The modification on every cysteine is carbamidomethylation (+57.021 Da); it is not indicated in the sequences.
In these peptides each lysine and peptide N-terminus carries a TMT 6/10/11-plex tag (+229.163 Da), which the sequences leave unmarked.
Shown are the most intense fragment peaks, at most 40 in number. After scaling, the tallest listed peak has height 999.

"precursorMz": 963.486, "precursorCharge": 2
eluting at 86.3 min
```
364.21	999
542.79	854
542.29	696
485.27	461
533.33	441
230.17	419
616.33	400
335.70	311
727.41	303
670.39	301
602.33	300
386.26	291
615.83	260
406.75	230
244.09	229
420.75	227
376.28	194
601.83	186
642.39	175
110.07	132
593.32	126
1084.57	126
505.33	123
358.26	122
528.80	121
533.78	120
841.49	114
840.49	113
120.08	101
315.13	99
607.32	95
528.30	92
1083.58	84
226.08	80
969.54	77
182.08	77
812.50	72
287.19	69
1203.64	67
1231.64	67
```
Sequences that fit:
* GVFHGIENFINEASY | almost certain, 99%
Share of listed intensity explained: 62% | Backbone bonds with an ion: 10 of 14 | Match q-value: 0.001 | Measured neutral mass: 1924.957 Da | Residues whose order the peaks leave open: I10-S14
What each peak is: 182.08: y1, 287.19: b1, 386.26: b2, 533.33: b3, 670.39: b4, 727.41: b5, 840.49: b6, 969.54: b7, 485.27: b7++, 1083.58: b8, 542.29: b8++, 615.83: b9++, 533.78: b8-NH3++, 358.26: a2, 505.33: a3, 642.39: a4, 812.50: a6, 226.08: internal-EN-H2O, 244.09: internal-EN, 315.13: internal-NEA, 110.07: imm. H, 120.08: imm. F, 230.17: intact tag, 542.79: b8++ 13C, 841.49: b6 13C

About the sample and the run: The study's record names Homo sapiens and Mus musculus. Recorded for this sample: method: TMT isobaric labelling, high pH reversed-phase fractionation, nanoLC-MS/MS DDA; fraction: fraction 3. The protease used was trypsin. The fragmentation method was HCD.